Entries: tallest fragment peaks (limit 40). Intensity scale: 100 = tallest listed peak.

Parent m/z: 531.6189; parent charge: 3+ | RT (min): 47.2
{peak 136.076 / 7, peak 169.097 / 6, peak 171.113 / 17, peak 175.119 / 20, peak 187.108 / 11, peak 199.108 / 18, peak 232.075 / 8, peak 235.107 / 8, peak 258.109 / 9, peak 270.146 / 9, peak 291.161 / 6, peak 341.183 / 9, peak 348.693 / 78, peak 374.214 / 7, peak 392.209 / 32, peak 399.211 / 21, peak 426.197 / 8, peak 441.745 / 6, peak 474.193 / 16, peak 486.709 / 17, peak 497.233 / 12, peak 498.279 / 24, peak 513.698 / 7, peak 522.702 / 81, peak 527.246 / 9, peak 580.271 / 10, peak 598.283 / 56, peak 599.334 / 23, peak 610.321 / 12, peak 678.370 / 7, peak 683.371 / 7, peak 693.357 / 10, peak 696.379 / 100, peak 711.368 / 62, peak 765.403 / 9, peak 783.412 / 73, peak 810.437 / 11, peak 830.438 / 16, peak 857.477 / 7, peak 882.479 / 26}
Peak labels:
y1 +R 175.119
y3 +SH 399.211
y4 +V 498.279
y6 +PT 696.379
y6 2+ 348.693
y7 +S 783.412
y7 2+ 392.209
y8 +V 882.479
y8 2+ 441.745
b2 +TP 199.108
b3 +A 270.146
b4 +A 341.183
b6 +GE 527.246
b7 +A 598.283
b8 +I 711.368
b9 +V 810.437
y5-H2O 2+ 291.161
y6-H2O 678.370
y7-H2O 765.403
b7-H2O 580.271
b8-H2O 693.357
a2 171.113
a8 683.371
int(PA) 169.097
int(VS) 187.108
int(AGE) 258.109
int(PAAGE) 426.197
int(PAAGEA) 497.233
Peptide matches:
- TPAAGEAIVSPTVSHR - 0.98
Monoisotopic mass: 1591.8318 Da
Precursor error: +1.9 ppm
Share of listed intensity explained: 76%
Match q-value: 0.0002
Protein: Fibronectin type-III domain-containing protein (WBGene00107389, A0A8R1UDF7)
Location: 961-976
Precursor neutral mass: 1591.835 Da

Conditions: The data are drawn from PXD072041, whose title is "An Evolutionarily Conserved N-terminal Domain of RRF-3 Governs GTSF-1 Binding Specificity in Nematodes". Organisms in this study: Caenorhabditis briggsae and Pristionchus pacificus. Experimental condition: material: whole animals (gravid adults); genotype: wild type; treatment: IgG control (rabbit IgG); time: adult; extract: immunoprecipitation. Peptides were produced with trypsin as the protease. Run on Q Exactive Plus, fragmented with HCD.